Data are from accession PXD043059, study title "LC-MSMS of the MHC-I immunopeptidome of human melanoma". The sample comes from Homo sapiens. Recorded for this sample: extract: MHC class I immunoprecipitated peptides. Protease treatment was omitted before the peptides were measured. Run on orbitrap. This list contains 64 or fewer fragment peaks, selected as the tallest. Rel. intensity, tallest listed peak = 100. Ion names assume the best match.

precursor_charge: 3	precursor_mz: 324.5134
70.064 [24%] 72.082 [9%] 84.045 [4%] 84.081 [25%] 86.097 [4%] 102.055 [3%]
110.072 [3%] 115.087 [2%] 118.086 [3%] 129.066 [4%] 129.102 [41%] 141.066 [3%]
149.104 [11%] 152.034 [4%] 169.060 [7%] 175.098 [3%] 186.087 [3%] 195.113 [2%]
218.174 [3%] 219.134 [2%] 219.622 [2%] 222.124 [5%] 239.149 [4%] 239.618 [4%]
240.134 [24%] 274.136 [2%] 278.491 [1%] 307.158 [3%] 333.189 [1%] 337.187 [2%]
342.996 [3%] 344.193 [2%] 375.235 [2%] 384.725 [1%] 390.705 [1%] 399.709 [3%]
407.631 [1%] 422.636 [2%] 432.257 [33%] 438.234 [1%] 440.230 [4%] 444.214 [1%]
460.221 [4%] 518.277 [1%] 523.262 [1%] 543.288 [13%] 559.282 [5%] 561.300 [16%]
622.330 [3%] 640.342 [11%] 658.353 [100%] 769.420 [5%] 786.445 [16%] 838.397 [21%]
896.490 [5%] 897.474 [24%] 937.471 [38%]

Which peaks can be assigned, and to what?
118.086: y1 +V, 219.134: y2 +T, 375.235: y3 +R, 432.257: y4 +G, 561.300: y5 +E, 658.353: y6 +P, 786.445: y7 +K, 186.087: b2 +GQ, 543.288: y5-18, 640.342: y6-18, 769.420: y7-17, 384.725: y7-18^2, 896.490: y8-18, 897.474: y8-17, 169.060: b2-17, 70.064: P immonium, 72.082: V immonium, 84.045: E-18 immonium, 84.081: K-17 immonium, 102.055: E immonium

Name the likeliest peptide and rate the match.
GQKPEGRTV
Confidence: very high, 99%